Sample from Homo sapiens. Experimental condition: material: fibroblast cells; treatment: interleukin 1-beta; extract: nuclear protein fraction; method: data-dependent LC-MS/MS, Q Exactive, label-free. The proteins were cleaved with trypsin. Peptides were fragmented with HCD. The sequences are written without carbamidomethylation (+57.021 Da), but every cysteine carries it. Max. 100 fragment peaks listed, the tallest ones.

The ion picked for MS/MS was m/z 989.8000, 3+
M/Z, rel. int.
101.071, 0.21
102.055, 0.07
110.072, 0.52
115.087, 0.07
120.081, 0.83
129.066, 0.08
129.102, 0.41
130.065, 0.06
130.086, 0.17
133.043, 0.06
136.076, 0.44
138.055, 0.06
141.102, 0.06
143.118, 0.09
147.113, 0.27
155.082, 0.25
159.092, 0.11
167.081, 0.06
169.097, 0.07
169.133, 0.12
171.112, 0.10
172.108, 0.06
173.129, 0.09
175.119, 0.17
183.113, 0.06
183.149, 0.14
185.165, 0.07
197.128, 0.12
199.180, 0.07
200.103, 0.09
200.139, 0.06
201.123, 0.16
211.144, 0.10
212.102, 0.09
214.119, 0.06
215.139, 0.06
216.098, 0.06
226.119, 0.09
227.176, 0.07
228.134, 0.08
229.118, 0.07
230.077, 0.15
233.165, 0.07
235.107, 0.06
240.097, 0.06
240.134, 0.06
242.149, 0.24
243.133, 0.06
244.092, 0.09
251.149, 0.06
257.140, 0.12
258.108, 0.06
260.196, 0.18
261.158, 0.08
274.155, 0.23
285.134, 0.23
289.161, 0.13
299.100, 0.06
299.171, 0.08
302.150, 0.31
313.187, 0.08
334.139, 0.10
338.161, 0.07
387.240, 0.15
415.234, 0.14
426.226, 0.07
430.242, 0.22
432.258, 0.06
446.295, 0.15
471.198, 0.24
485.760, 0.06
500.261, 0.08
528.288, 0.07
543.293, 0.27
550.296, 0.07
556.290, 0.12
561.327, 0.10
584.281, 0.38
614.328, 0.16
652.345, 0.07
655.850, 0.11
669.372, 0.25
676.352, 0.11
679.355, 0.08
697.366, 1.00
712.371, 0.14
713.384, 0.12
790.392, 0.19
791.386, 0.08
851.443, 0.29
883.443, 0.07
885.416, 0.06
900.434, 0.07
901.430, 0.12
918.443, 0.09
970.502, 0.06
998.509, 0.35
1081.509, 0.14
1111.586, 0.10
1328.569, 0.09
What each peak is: [(101.071, "imm(Q)"), (110.072, "imm(H)"), (120.081, "imm(F)"), (129.102, "y1-H2O"), (130.086, "y1-NH3"), (133.043, "imm(C(cam))"), (136.076, "imm(Y)"), (143.118, "AV-CO internal"), (147.113, "y1"), (155.082, "PG internal"), (171.112, "AV internal"), (172.108, "QA-CO internal"), (183.149, "LP-CO internal"), (199.180, "LL-CO internal"), (200.103, "QA internal"), (201.123, "DL-CO internal"), (211.144, "LP internal"), (215.139, "y4-NH3++"), (227.176, "LL internal"), (229.118, "DL internal"), (230.077, "ND internal"), (233.165, "FL-CO internal"), (242.149, "LQ internal"), (257.140, "a2"), (260.196, "y2"), (261.158, "FL internal"), (285.134, "b2"), (299.171, "QAV internal"), (302.150, "PGF internal"), (313.187, "LQA internal"), (334.139, "FAD internal"), (338.161, "b3-H2O"), (415.234, "LPGF internal"), (426.226, "b8++"), (446.295, "y4"), (471.198, "b4"), (543.293, "PGFLQ internal"), (556.290, "b10++"), (561.327, "y5"), (584.281, "b5"), (614.328, "PGFLQA internal"), (655.850, "b12++"), (669.372, "a6"), (676.352, "y6"), (679.355, "b6-H2O"), (697.366, "b6"), (790.392, "y7"), (851.443, "b8"), (900.434, "y8-H2O"), (901.430, "y8-NH3"), (918.443, "y8"), (998.509, "b9"), (1081.509, "y9"), (1111.586, "b10"), (1328.569, "y11")]
Peptide: HFADLLPGFLQAVN[Deamidated]DSCYQNDDSVLK, probability 0.90
Calculated monoisotopic mass: 2966.3756 Da
Share of listed intensity explained: 73%
Neutral mass: 2966.378 Da